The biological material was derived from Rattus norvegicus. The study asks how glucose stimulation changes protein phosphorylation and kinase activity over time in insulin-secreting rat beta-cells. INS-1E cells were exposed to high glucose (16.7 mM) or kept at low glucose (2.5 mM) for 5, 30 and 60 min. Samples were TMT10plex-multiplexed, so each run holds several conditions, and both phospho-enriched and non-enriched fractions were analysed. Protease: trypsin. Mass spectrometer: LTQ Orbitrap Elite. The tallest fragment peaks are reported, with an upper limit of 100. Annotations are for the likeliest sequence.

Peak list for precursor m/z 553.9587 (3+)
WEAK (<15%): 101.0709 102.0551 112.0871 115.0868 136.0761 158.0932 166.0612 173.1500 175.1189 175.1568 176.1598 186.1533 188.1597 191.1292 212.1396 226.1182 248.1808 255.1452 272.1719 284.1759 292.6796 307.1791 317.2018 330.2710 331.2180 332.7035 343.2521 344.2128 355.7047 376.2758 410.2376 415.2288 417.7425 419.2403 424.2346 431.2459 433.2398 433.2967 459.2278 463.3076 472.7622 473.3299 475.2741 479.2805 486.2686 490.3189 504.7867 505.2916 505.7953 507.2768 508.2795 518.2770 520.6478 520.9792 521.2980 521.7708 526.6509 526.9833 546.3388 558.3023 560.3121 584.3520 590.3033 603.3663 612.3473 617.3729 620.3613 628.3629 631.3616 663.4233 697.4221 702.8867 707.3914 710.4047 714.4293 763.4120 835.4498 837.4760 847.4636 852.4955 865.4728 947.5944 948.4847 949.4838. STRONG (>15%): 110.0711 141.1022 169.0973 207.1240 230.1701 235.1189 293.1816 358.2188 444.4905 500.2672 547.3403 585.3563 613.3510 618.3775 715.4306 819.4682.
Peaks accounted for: y1 at 376.2758, y2 at 433.2967, y3 at 490.3189, y4 at 547.3403, y5 at 618.3775, y6 at 715.4306, y6^2 at 358.2188, y7 at 852.4955, y8^2 at 475.2741, b1 at 317.2018, b2 at 431.2459, b3-H3PO4 at 500.2672, b4-H3PO4 at 613.3510, b5-H3PO4 at 710.4047, b6-H3PO4 at 847.4636, b6-H3PO4^2 at 424.2346, b7-H3PO4^2 at 472.7622, b8-H3PO4^2 at 508.2795, precursor-H3PO4^3 at 521.2980, int(PA-CO) at 141.1022, int(PA) at 169.0973, int(PH-CO) at 207.1240, int(PAG) at 226.1182, int(PH) at 235.1189, imm. H at 110.0711, tag ion at 230.1701
Top candidate: (tmt)-SNS(ph)LPHPAGGGK(tmt) (confident, 99%)
Mods: a TMT 6/10/11-plex tag on the N-terminus, phosphorylation on S3 and a TMT 6/10/11-plex tag on K12
Calculated monoisotopic mass: 1658.8547 Da
Precursor mass error: -0.3 ppm
Share of listed intensity explained: 61%
Bonds covered: 10 of 11
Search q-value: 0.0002
Precursor neutral mass: 1658.854 Da
Order not shown by the fragments: S3-L4